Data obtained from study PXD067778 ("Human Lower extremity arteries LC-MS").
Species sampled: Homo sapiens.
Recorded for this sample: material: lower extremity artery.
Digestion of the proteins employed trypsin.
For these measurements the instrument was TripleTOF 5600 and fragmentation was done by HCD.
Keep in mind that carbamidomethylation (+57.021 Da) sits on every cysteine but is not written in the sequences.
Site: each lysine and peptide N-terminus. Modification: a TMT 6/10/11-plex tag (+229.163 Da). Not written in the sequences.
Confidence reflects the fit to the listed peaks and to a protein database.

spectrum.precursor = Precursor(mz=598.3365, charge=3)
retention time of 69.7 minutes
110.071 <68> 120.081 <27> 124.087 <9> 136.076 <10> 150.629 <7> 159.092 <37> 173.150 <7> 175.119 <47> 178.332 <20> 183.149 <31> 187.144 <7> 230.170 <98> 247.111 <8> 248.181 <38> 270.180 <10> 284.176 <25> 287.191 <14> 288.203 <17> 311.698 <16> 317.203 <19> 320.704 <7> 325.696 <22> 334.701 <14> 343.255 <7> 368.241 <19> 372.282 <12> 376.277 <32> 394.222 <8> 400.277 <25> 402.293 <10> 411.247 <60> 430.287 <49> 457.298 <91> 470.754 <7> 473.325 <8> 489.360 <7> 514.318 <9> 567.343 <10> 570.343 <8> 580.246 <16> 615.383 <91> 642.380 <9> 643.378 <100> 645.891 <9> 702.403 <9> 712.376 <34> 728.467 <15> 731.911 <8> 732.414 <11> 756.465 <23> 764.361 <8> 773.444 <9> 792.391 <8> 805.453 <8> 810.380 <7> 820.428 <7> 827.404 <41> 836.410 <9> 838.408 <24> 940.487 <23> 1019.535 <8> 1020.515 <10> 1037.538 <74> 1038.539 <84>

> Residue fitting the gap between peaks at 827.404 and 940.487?
The observed gap, 113.083, agrees with the residue mass of leucine or isoleucine (L/I), 113.084.

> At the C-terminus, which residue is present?
R = arginine.

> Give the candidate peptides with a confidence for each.
GIGWIPLDSVDHVR
Assignment confidence: 0.99
Close rivals: none in contention

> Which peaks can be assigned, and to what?
imm(H) (110.071) | imm(W) (159.092) | y(1) (175.119) | intact tag (230.170) | b(1) (287.191) | a(2) (372.282) | y(3)-NH3 (394.222) | b(2) (400.277) | y(3) (411.247) | b(3) (457.298) | a(4) (615.383) | b(4) (643.378) | y(6) (712.376) | a(5) (728.467) | b(5) (756.465) | y(7)-NH3 (810.380) | y(7) (827.404) | y(8) (940.487) | y(9)-H2O (1019.535) | y(9)-NH3 (1020.515) | y(9) (1037.538) | y(9) 13C (1038.539)

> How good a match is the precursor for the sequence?
The mass error is +2.3 ppm, as the calculated m/z is 598.3351.

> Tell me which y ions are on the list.
y1, y3, y6, y7, y8 and y9.

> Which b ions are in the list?
b1, b2, b3, b4 and b5.

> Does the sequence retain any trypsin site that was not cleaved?
Zero missed sites.